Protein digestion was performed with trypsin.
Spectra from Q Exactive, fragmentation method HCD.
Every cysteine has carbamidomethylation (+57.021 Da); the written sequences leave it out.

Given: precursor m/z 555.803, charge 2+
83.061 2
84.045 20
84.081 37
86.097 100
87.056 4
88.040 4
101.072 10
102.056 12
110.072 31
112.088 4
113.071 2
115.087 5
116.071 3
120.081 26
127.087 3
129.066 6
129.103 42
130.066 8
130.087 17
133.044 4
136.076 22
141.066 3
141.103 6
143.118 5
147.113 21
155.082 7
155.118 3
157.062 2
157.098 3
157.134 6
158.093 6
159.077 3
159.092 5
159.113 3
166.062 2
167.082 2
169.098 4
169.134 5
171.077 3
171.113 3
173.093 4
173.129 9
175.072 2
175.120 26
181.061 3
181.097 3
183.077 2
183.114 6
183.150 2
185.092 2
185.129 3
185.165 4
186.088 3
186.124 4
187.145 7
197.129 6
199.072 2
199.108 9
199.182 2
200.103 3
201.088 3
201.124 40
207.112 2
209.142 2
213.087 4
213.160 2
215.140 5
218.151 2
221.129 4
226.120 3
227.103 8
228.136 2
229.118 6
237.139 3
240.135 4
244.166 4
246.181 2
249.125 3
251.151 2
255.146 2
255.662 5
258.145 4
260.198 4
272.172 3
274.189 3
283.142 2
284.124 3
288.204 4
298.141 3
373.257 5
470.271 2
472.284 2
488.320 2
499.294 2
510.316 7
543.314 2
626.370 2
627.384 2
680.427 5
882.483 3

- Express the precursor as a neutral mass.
  By the relation M = (m/z − 1.00728) × 2, M is 1109.591 Da.

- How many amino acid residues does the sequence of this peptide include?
  10 residues.

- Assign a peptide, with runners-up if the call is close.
  DLSDGIHVVR
Reliability: confident

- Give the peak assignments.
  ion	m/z
imm(L/I)	86.097
a2+	201.124
imm(H)	110.072
y1+	175.120
y4+	510.316
y1-NH3+	158.093
b2+	229.118
y6+	680.427
y3+	373.257
imm(R-NH3)	112.088
a1+	88.040
y2+	274.189
y8+	882.483
b3-H2O+	298.141

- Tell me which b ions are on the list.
  b2.